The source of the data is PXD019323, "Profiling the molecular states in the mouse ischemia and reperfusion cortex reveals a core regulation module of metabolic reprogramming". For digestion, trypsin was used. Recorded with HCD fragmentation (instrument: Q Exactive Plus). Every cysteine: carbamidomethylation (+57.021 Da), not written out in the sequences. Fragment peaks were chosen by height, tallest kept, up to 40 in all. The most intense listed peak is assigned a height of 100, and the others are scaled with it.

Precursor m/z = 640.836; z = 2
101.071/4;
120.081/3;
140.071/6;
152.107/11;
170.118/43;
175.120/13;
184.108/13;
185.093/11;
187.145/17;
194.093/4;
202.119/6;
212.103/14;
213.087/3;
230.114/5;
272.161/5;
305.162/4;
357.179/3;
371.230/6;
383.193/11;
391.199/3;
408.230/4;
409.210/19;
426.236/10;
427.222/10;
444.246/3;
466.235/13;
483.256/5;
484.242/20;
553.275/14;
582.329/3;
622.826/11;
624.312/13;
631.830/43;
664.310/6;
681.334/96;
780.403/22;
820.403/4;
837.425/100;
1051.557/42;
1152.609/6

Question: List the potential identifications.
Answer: QTK[hydroxyisobutyryl]GVGASGSFR
Confidence in the match: probable, 90%

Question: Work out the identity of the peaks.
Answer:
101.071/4 [a(1)];
120.081/3 [Imm-F];
140.071/6 [?];
152.107/11 [?];
170.118/43 [?];
175.120/13 [y(1)];
184.108/13 [?];
185.093/11 [?];
187.145/17 [?];
194.093/4 [?];
202.119/6 [a(2)];
212.103/14 [b(2)-H2O];
213.087/3 [b(2)-NH3];
230.114/5 [b(2)];
272.161/5 [internal K[hydroxyisobutyryl]G];
305.162/4 [y(2)-NH3];
357.179/3 [?];
371.230/6 [internal K[hydroxyisobutyryl]GV];
383.193/11 [?];
391.199/3 [?];
408.230/4 [?];
409.210/19 [?];
426.236/10 [b(3)-H2O];
427.222/10 [b(3)-NH3];
444.246/3 [b(3)];
466.235/13 [?];
483.256/5 [b(4)-H2O];
484.242/20 [b(4)-NH3];
553.275/14 [y(5)];
582.329/3 [b(5)-H2O];
622.826/11 [?];
624.312/13 [y(6)];
631.830/43 [parent-H2O²⁺];
664.310/6 [y(7)-NH3];
681.334/96 [y(7)];
780.403/22 [y(8)];
820.403/4 [y(9)-NH3];
837.425/100 [y(9)];
1051.557/42 [y(10)];
1152.609/6 [y(11)]

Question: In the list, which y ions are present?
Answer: y1, y5, y6, y7, y8, y9, y10 and y11.

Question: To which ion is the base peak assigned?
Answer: Assignment for m/z 837.425: y(9), i.e. the last 9 residues (GVGASGSFR), charge 1+.